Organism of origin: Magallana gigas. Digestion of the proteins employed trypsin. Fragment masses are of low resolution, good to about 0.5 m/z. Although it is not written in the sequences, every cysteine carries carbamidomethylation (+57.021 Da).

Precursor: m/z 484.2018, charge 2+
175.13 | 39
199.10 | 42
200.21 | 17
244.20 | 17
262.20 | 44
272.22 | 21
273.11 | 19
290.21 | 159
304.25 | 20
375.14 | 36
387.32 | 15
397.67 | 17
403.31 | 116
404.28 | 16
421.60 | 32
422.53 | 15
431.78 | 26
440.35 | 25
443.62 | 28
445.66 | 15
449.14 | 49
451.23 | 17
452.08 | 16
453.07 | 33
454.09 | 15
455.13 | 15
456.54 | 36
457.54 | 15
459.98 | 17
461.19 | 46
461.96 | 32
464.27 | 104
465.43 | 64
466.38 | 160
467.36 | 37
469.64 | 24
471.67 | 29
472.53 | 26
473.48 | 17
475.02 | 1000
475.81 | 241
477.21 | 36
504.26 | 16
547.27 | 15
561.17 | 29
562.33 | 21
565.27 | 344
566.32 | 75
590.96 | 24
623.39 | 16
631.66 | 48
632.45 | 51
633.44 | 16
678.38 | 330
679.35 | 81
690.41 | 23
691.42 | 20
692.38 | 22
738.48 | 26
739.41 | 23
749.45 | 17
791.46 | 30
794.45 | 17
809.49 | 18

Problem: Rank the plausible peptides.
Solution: CEITCER
How sure: 0.99
Could also be: none close

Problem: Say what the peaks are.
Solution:
175.13	y1
262.20	a2
272.22	b2-18
290.21	b2
375.14	a3
403.31	b3
404.28	b3 M+1
464.27	y3
475.02	p-18^2
565.27	y4
566.32	y4 M+1
678.38	y5
679.35	y5 M+1

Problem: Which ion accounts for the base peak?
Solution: The ion p-18^2 gives the peak at m/z 475.02; it corresponds to the whole peptide after loss of water.

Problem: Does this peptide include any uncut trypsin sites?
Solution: There are none.

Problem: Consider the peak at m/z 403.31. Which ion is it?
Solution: For m/z 403.31, the assignment is b3: the first 3 residues (CEI), charge 1+.

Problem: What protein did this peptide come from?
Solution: Scavenger receptor class F member 2 (CGI_10001066, K1PMU8), residues 129 to 135; number of other genes with the same peptide: 2.